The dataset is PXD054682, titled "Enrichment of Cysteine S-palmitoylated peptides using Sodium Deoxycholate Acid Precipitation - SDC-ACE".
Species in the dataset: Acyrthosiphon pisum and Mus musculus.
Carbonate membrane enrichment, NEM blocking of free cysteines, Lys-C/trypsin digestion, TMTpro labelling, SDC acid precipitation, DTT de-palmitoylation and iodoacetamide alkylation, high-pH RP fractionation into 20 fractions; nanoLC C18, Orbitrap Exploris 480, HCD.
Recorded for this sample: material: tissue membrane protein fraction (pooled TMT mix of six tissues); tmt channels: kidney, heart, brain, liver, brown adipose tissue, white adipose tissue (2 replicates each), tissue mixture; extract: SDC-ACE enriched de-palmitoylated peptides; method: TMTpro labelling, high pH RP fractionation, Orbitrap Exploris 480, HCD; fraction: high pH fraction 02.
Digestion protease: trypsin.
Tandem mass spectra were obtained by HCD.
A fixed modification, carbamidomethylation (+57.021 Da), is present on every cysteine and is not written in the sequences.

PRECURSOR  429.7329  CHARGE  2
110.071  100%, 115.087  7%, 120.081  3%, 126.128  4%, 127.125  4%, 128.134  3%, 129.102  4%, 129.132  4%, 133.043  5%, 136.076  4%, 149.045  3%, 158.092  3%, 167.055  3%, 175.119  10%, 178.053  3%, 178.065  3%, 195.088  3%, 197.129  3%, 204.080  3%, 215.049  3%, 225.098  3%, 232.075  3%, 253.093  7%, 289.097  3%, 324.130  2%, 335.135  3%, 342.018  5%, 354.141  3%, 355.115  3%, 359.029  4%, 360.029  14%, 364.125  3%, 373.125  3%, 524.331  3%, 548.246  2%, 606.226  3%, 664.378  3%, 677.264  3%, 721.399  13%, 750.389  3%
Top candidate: HGNYIVR
Posterior probability: 80%
Other candidates: another sequence or form (prob. 20%)
Assignments: 175.119 (y1) | 664.378 (y5) | 721.399 (y6) | 195.088 (b2) | 158.092 (y1-NH3) | 335.135 (GNY internal) | 110.071 (immonium H) | 136.076 (immonium Y)